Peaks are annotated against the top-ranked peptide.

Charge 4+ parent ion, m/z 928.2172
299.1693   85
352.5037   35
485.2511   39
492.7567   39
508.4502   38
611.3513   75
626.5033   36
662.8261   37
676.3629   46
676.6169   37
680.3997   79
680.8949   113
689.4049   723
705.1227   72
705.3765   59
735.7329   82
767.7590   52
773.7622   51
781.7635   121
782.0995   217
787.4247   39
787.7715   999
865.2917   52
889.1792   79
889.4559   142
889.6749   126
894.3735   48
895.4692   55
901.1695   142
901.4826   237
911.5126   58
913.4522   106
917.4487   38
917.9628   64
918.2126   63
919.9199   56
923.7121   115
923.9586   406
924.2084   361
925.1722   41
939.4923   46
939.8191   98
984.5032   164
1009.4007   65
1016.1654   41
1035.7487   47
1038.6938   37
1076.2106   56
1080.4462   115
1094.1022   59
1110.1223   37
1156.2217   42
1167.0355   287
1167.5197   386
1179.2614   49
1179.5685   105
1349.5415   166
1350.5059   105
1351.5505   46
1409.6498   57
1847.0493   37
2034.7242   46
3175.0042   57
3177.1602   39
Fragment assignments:
689.4049 y12(2+)
787.7715 y20(3+)
901.1695 y24(3+)
939.4923 y25(3+) +D
299.1693 b3 +VQA
485.2511 b4 +W
894.3735 b7 +YMD
1009.4007 b8 +D
1080.4462 b9 +A
1349.5415 b12 +PGD
1167.0355 b20(2+)
1179.2614 b31(3+)
680.3997 y12-H2O(2+)
680.8949 y12-NH3(2+)
923.7121 prec-H2O(4+)
923.9586 prec-NH3(4+)
924.2084 prec-NH3(4+) iso1
939.8191 y25(3+) iso1
Best match: VQAWYMDDAPGDPRQPHRPDPGRPVGLEQLRR
How sure: strong, 90%
Other contenders: none
Elemental formula: C161H249N53O47S | Intensity explained: 53% | Bond coverage: 8 of 31 | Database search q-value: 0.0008 | Source protein: Acireductone dioxygenase (ADI1, Q9BV57) | Taxon: Homo sapiens | Precursor neutral mass: 3708.840 Da | Order not shown by the fragments: V1-A3, Y5-D7, P10-D12, P13-D20, P21-R31

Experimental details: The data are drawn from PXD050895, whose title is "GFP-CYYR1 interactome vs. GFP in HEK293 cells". The origin of the sample is Homo sapiens. GFP-Trap pull-down from transfected HEK293 lysates, on-bead trypsin/LysC digestion, C18 StageTip desalting; nanoLC (50 cm C18, 91 min gradient) on Q Exactive HF-X, data-dependent top-20 HCD, label-free quantification. The proteins were cleaved with trypsin. The peptide ions were fragmented by HCD; the mass spectrometer was Q Exactive HF-X.